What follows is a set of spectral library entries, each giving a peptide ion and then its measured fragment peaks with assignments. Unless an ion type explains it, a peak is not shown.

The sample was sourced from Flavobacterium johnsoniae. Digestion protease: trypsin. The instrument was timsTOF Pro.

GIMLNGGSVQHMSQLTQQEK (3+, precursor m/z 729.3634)
- 1771.848 1000 y16
- 2015.966 566 y18
- 1884.932 476 y17
- 1657.790 476 y15
- 302.154 127 b3
- 1543.763 76 y13
- 961.490 74 y8
- 942.970 73 y17^2+
- 1998.977 68 y18-17
- 800.894 68 y14^2+
- 746.395 65 y6
- 723.359 61 p-18^3+
- 257.125 58 internal QQ
- 387.244 54 a4
- 1754.823 51 y16-17
- 415.234 37 b4
- 934.450 35 y17-17^2+
- 529.284 33 b5
- 532.269 29 y4
- 569.274 27 b6-17
- 1008.487 26 y18^2+
- 1229.602 22 y10
Reliability: 0.99